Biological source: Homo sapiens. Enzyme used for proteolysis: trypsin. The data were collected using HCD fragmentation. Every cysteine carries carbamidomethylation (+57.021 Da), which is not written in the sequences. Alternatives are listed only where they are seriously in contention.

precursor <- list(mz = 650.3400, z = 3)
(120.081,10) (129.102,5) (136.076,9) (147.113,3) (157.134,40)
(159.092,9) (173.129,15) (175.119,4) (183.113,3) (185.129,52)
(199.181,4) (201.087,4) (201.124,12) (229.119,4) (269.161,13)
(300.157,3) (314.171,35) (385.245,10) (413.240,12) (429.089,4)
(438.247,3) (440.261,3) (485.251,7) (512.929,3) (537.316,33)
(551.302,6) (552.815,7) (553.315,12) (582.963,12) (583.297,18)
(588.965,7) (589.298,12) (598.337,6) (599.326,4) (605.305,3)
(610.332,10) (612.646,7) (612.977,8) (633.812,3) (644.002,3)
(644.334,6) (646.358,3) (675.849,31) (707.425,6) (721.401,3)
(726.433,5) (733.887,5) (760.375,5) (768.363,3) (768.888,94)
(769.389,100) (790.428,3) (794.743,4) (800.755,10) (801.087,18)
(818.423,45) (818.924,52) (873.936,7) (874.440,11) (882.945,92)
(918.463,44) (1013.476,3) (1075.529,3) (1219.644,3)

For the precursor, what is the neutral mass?
1947.998 Da, which is the difference m/z − 1.00728 multiplied by 3.

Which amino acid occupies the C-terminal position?
Arginine (R).

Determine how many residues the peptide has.
Number of residues: 15.

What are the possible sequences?
LAEVWMDSYKKIFYR (prob. 99%)

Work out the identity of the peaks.
120.081,imm(F)
136.076,imm(Y)
157.134,a2
159.092,imm(W)
175.119,y1
185.129,b2
201.087,internal AE
201.124,internal EV-CO
229.119,internal EV
300.157,internal AEV
314.171,b3
385.245,a4
413.240,b4
485.251,y3
552.815,y8²⁺
588.965,y13³⁺
589.298,y13³⁺ M+1
598.337,y4
599.326,b5
610.332,y9²⁺
612.646,y14³⁺
612.977,y14³⁺ M+1
644.334,prec-H2O³⁺
675.849,y10²⁺
726.433,y5
760.375,y11-NH3²⁺
768.888,y11²⁺
769.389,y11²⁺ M+1
818.423,y12²⁺
818.924,y12²⁺ M+1
873.936,y13-H2O²⁺
874.440,y13-H2O²⁺ M+1
882.945,y13²⁺
918.463,y14²⁺
1219.644,y9